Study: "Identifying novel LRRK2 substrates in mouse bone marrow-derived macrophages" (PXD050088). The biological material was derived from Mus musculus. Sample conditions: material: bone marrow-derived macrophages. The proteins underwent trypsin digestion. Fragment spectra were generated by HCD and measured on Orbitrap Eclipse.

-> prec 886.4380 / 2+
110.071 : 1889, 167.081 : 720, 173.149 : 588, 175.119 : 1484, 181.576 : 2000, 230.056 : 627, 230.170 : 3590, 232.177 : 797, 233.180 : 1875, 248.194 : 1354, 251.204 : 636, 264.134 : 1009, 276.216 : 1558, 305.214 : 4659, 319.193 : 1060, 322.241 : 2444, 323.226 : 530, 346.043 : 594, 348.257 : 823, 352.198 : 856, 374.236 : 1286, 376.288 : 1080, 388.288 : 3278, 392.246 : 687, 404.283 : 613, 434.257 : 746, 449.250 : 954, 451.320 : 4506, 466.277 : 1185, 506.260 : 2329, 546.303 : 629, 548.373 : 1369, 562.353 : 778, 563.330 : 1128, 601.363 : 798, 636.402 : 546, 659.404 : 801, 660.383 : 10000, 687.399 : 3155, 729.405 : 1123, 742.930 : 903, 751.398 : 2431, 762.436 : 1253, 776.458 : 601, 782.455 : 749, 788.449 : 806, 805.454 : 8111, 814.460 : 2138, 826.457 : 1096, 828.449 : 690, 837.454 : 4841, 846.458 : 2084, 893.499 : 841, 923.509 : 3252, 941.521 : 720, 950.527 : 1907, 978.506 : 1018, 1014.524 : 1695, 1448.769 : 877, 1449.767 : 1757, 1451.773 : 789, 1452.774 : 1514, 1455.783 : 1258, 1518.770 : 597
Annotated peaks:
175.119: y1
466.277: y4
563.330: y5
660.383: y6
751.398: b3
352.198: y3-NH3
449.250: y4-NH3
546.303: y5-NH3
729.405: y7-H3PO4
826.457: y8-H3PO4
923.509: y9-H3PO4
742.930: y11-H3PO4 2+
687.399: b3-CH4SO
1014.524: b6-H3PO4
837.454: parent-H3PO4 2+
659.404: int EK(tmtpro)P
305.214: cleaved tag
Candidate: (ac)-M(ox)EK(tmtpro)PPS(ph)PPPPPR, 0.99
Molecular formula: C70[13C]7H124N17[15N]2O24PS; Precursor mass error: -4.9 ppm; Explained intensity: 37%; Cleavages seen: 5 of 11; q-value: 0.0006; Species: Mus musculus; Measured neutral mass: 1770.861 Da